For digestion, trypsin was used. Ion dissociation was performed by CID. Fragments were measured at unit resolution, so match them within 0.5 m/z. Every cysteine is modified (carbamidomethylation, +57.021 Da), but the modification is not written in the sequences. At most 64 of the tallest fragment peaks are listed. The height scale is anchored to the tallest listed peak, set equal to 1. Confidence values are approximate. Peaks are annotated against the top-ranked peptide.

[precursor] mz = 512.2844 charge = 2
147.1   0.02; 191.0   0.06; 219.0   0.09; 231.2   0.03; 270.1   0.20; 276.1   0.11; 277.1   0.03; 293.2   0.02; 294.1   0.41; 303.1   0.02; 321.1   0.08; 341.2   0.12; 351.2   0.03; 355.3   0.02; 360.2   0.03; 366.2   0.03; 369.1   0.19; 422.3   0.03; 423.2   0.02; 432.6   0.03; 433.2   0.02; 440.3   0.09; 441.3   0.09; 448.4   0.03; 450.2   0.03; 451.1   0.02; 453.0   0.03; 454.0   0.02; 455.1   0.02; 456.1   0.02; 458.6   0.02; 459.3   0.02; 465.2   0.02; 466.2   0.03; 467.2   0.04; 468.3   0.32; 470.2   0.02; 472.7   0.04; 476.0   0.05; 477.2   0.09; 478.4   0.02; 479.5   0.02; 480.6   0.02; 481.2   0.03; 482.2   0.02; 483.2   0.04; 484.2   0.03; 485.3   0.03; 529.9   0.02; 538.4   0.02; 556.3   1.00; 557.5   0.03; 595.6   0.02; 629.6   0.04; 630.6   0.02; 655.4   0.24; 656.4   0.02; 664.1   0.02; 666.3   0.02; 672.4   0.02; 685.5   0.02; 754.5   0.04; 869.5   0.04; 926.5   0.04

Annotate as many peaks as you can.
360.2,y3 +GQR
459.3,y4 +V
556.3,y5 +P
655.4,y6 +V
754.5,y7 +V
869.5,y8 +D
926.5,y9 +G
270.1,b3 +PGD
369.1,b4 +V
468.3,b5 +V
351.2,b4-H2O
450.2,b5-H2O
341.2,a4
440.3,a5
557.5,y5 iso1
656.4,y6 iso1

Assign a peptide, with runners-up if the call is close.
PGDVVPVGQR
Certainty: confident, 99%
Not ruled out: none

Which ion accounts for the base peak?
Peak at m/z 556.3, assigned y5: the last 5 residues (PVGQR), charge 1+.

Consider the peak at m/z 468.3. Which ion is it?
The m/z 468.3 peak is b5, meaning the first 5 residues (PGDVV), charge 1+.

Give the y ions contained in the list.
y3, y4, y5, y6, y7, y8 and y9.